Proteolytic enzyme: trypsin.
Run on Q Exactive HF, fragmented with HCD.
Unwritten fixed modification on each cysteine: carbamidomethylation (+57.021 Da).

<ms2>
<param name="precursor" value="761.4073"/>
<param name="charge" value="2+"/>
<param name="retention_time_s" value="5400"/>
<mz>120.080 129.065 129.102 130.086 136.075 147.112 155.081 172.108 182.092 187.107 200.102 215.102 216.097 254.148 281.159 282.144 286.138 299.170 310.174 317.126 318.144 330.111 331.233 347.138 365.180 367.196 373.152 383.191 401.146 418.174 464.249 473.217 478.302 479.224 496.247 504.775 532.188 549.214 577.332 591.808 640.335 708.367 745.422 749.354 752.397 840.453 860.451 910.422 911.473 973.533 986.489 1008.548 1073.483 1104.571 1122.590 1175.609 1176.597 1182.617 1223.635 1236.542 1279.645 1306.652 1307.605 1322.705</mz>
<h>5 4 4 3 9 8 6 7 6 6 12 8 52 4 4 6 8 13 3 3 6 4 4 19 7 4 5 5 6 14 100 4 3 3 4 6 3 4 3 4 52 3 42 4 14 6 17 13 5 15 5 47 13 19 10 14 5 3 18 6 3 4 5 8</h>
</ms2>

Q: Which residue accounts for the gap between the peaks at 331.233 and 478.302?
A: The gap comes to 147.069. The residue that fits is phenylalanine (F), residue mass 147.068.

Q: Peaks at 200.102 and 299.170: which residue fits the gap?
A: The two peaks differ by 99.068; this matches valine (V), residue mass 99.068.

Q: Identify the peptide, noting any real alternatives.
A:
#1 QAVTNPANTFFAIK | near certain

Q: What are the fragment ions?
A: immonium F (120.080) | y1-H2O (129.102) | y1-NH3 (130.086) | y1 (147.112) | a2 (172.108) | b2-H2O (182.092) | b2 (200.102) | b3-H2O (281.159) | b3-NH3 (282.144) | b3 (299.170) | y3 (331.233) | b4-NH3 (383.191) | y4 (478.302) | b5-H2O (496.247) | y9++ (504.775) | p-H2O++ (752.397) | y7 (840.453) | y9 (1008.548) | y10-H2O (1104.571) | y10 (1122.590) | y11 (1223.635) | y12 (1322.705)